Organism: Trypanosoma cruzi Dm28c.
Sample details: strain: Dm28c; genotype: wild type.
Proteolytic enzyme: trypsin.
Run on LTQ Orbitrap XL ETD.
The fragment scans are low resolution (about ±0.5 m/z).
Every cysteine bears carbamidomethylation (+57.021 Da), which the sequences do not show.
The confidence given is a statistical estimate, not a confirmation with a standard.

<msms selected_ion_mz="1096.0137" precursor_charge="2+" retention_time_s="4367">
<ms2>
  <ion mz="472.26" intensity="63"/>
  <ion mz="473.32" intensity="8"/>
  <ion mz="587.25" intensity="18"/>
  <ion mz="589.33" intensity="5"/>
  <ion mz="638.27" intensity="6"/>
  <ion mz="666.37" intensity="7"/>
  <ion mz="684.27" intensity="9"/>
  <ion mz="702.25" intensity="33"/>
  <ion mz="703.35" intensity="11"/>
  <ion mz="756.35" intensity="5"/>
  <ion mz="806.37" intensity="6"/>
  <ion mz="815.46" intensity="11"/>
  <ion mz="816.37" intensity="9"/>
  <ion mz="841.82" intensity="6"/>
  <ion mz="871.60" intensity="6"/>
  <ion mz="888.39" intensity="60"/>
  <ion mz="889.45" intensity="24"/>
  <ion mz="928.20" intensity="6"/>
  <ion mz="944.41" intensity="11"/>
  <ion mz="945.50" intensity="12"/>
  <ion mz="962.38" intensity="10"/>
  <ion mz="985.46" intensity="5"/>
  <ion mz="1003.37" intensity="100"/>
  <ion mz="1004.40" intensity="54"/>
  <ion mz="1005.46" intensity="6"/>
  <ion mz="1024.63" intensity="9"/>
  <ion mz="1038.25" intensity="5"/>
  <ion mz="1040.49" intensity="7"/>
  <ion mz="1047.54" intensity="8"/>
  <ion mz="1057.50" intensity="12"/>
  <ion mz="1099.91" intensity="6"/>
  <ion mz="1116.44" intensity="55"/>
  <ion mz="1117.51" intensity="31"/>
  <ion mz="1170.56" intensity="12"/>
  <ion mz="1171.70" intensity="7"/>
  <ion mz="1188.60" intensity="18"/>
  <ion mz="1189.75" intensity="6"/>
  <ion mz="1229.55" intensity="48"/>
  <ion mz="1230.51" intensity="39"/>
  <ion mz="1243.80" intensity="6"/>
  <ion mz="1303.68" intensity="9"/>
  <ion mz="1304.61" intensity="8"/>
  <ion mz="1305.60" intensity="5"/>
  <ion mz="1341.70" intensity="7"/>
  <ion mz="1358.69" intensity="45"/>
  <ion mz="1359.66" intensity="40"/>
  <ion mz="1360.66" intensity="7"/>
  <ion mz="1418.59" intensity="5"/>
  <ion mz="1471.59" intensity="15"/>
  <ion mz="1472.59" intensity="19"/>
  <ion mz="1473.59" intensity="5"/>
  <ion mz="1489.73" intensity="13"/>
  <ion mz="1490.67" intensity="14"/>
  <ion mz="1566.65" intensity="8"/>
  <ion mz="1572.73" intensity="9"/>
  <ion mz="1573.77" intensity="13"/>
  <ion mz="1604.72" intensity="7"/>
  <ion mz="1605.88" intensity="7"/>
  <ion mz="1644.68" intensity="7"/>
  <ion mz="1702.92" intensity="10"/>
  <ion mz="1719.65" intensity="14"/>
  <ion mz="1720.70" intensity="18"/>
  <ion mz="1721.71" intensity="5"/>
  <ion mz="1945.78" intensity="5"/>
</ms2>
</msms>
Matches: {"VFEGDATLELLDWDDPEAR": "firm"}
Modified residues: none; Molecular formula: C97H143N23O35; Calculated monoisotopic mass: 2190.0117 Da; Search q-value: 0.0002; Source protein: threonine--tRNA ligase (TCDM_08438, V5ASA0); Position in protein: 112-130; Order not fixed by the main ion series: V1-A6, P16-E17, A18-R19
Fragment annotation:
y4: 472.26
y4 M+1: 473.32
y5: 587.25
y6-H2O: 684.27
y6: 702.25
y6 M+1: 703.35
b8-H2O: 815.46
y7: 888.39
y7 M+1: 889.45
b9-H2O: 944.41
b9: 962.38
y8-H2O: 985.46
y8: 1003.37
y8 M+1: 1004.40
a10: 1047.54
b10-H2O: 1057.50
y9: 1116.44
y9 M+1: 1117.51
b11-H2O: 1170.56
b11-H2O M+1: 1171.70
b11: 1188.60
b11 M+1: 1189.75
y10: 1229.55
y10 M+1: 1230.51
b12: 1303.68
b12 M+1: 1304.61
y11-NH3: 1341.70
y11: 1358.69
y11 M+1: 1359.66
y12: 1471.59
b13: 1489.73
b13 M+1: 1490.67
y13: 1572.73
b14: 1604.72
b14 M+1: 1605.88
b15: 1719.65
b17: 1945.78